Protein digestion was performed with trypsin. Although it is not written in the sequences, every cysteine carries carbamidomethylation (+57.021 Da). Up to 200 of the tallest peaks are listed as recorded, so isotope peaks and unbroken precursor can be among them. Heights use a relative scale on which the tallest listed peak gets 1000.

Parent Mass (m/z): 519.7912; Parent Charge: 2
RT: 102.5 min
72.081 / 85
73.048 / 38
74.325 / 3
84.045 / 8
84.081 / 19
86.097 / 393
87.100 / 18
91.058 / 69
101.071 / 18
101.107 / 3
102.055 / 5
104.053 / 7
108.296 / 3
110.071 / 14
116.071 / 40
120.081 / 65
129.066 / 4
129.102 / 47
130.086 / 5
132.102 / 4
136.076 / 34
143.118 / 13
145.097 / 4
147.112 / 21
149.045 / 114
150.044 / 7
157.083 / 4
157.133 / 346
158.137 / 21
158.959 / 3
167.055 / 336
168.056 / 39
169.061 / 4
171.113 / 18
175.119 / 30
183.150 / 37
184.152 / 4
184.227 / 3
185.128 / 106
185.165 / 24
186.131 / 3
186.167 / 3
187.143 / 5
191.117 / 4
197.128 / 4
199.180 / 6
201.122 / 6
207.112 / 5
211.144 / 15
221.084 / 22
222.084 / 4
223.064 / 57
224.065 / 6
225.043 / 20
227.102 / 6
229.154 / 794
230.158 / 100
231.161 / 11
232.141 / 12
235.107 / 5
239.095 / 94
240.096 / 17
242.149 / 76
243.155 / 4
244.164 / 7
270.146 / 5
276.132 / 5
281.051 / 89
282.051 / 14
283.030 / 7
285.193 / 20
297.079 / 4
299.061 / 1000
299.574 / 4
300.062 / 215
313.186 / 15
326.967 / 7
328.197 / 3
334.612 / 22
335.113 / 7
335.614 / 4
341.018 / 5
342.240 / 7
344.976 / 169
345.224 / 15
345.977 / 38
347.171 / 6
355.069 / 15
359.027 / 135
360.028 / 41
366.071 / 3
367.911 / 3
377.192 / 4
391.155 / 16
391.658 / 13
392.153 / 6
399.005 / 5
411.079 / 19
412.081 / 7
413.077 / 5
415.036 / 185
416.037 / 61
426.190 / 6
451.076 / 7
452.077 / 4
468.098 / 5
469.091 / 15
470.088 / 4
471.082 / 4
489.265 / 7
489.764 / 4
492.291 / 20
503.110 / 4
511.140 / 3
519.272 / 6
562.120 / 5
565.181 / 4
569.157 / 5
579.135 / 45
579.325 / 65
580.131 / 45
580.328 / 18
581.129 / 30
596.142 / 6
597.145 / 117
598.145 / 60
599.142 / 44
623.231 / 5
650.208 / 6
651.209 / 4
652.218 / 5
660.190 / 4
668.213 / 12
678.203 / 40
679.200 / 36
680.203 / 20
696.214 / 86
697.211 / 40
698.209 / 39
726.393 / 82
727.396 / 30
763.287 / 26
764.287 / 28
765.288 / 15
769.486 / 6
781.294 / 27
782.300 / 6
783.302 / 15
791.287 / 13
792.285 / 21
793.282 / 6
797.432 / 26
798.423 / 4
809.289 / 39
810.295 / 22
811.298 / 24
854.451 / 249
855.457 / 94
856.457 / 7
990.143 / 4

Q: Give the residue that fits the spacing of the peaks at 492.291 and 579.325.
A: The gap is 87.034, which matches serine (S), residue mass 87.032.

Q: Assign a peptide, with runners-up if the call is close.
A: AIGAFSFLGR, very high, 99%

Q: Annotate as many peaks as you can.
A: imm(L/I) 86.097, imm(L/I)+i 87.100, imm(F) 120.081, a2 157.133, a2+i 158.137, y1 175.119, b2 185.128, b2+i 186.131, y2 232.141, b3 242.149, b3+i 243.155, internal GAF 276.132, a4 285.193, b4 313.186, y3-17 328.197, y3 345.224, y4 492.291, y5 579.325, y5+i 580.328, y6 726.393, y6+i 727.396, y7 797.432, y8 854.451, y8+i 855.457, y8+2i 856.457

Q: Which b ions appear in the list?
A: b2, b3 and b4.

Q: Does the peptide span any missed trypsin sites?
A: None present.